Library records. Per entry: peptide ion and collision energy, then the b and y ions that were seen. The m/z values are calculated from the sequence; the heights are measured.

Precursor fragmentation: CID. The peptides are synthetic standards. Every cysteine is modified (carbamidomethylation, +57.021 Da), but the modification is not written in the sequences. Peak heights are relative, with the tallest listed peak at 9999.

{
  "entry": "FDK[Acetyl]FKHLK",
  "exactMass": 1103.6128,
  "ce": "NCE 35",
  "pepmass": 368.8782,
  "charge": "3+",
  "ms2": [[147.113, 200, "y1"], [199.132, 300, "y3^2"], [217.108, 500, "b3^2"], [260.197, 200, "y2"], [263.103, 800, "b2"], [336.713, 400, "y5^2"], [354.689, 200, "b5^2"], [397.256, 400, "y3"], [421.766, 4199, "y6^2"], [423.219, 300, "b6^2"], [433.208, 300, "b3"], [479.761, 9999, "b7^2"], [580.277, 200, "b4"]]
}

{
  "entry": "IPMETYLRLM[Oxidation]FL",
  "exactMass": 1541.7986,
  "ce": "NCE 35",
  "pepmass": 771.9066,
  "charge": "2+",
  "ms2": [[279.170, 1000, "y2"], [342.185, 200, "b3"], [426.206, 800, "y3"], [471.227, 900, "b4"], [502.765, 300, "b8^2"], [539.290, 700, "y4"], [559.307, 400, "b9^2"], [572.275, 600, "b5"], [601.318, 600, "y9^2"], [632.825, 5898, "b10^2"], [666.838, 400, "y10^2"], [695.391, 2700, "y5"], [706.359, 7402, "b11^2"], [715.365, 9999, "y11^2"], [735.338, 1700, "b6"], [808.475, 2600, "y6"], [848.422, 700, "b7"], [971.538, 2800, "y7"], [1004.523, 2800, "b8"], [1072.586, 3899, "y8"], [1117.607, 1999, "b9"], [1201.629, 2700, "y9"], [1264.643, 2099, "b10"], [1332.669, 2600, "y10"], [1411.711, 100, "b11"], [1429.722, 400, "y11"]]
}

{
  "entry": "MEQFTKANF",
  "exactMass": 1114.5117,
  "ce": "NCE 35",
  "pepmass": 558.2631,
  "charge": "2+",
  "ms2": [[166.086, 700, "y1"], [240.134, 400, "y4^2"], [261.090, 5200, "b2"], [280.129, 1200, "y2"], [351.166, 1200, "y3"], [389.149, 4799, "b3"], [418.702, 200, "b7^2"], [428.222, 4299, "y7^2"], [475.724, 6098, "b8^2"], [479.261, 3300, "y4"], [492.743, 1100, "y8^2"], [536.217, 5000, "b4"], [580.309, 5898, "y5"], [637.265, 2800, "b5"], [727.377, 9999, "y6"], [765.360, 1500, "b6"], [836.397, 2600, "b7"], [855.436, 8500, "y7"], [950.440, 3000, "b8"], [984.479, 800, "y8"]]
}

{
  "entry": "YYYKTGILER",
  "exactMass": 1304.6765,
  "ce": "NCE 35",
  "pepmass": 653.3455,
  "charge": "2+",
  "ms2": [[304.162, 200, "y2"], [327.134, 2600, "b2"], [408.751, 500, "y7^2"], [417.246, 900, "y3"], [445.226, 600, "b7^2"], [490.197, 3899, "b3"], [530.330, 500, "y4"], [571.814, 2400, "y9^2"], [587.351, 4499, "y5"], [618.292, 600, "b4"], [688.399, 9999, "y6"], [719.340, 1300, "b5"], [776.361, 200, "b6"], [816.494, 4399, "y7"], [889.445, 400, "b7"], [979.557, 5297, "y8"], [1002.529, 200, "b8"], [1131.572, 500, "b9"], [1142.620, 100, "y9"]]
}